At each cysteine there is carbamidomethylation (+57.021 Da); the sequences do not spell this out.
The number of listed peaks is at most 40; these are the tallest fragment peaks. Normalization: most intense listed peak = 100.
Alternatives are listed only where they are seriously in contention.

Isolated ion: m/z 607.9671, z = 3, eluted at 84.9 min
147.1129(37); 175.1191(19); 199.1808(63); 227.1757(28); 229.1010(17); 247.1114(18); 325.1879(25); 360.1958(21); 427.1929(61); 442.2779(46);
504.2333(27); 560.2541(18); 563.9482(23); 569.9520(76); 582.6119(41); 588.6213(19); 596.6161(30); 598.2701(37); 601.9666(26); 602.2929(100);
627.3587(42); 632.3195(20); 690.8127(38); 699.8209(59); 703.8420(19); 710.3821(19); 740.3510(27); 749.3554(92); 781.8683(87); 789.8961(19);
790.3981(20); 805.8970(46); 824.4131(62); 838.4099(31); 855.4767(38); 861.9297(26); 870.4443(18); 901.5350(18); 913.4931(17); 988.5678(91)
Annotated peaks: y(1) at 175.1191 | y(4) at 442.2779 | y(6) at 627.3587 | y(9) at 870.4443 | y(13)++ at 699.8209 | y(14)++ at 749.3554 | y(15)++ at 805.8970 | y(16)+++ at 569.9520 | b(3) at 325.1879 | y(13)-H2O++ at 690.8127 | y(14)-H2O++ at 740.3510 | p-H2O+++ at 601.9666 | p-NH3+++ at 602.2929
Possible peptides: {"NPLVYLDVGADGQPLGR plus a calcium ion in place of two protons (+37.947 Da), site not determined": "about even, 40%"}
Measured neutral mass: 1820.879 Da

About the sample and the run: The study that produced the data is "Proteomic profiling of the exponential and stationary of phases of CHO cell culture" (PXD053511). Derived from Cricetulus griseus. Protein cleavage by trypsin. Measured on Orbitrap Eclipse (HCD).